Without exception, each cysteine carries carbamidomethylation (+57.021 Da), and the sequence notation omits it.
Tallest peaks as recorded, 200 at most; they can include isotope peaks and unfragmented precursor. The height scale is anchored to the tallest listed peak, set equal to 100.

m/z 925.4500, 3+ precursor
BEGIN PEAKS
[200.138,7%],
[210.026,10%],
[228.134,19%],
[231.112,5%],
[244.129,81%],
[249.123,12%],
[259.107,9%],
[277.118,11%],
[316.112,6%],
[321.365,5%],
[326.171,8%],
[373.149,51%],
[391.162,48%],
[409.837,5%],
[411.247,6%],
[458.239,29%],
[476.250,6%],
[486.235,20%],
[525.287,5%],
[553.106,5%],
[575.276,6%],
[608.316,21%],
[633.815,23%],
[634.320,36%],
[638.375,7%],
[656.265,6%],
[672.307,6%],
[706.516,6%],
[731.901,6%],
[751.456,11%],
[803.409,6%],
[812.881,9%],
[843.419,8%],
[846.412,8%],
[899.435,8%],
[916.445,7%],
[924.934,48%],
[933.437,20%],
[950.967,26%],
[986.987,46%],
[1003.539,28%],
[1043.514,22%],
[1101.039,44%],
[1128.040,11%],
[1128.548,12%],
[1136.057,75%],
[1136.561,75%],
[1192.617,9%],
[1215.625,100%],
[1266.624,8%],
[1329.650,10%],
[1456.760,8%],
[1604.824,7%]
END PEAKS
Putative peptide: EFNIADIASQNDQLPDHDLLNHVR
Est. probability: 0.99
PTMs: none; Precursor error: -5.0 ppm; Share of listed intensity explained: 54%; Cleavages seen: 13 of 23; Order not fixed by the main ion series: E1-F2, D6-A8, S9-Q10, N11-D12, Q13-L14, P15-D16, H17-D18, H22-R24
Matched peaks: 200.138 int NI-CO; 228.134 int NI; 249.123 a2; 259.107 b2-H2O; 277.118 b2; 326.171 int LPD; 373.149 b3-H2O; 391.162 b3; 411.247 y3; 486.235 b4-H2O; 525.287 y4; 575.276 b5; 608.316 y10(2+); 638.375 y5; 672.307 b6-H2O; 751.456 y6; 843.419 y14(2+); 950.967 y16(2+); 1003.539 y8; 1136.057 y20(2+); 1136.561 y20(2+) isotope; 1192.617 y21(2+); 1215.625 y10; 1456.760 y12

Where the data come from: The sample comes from Caenorhabditis elegans. Sample details: material: whole worms; extract: tryptic digest of worm lysate. The digestion used trypsin. Instrument | Q Exactive.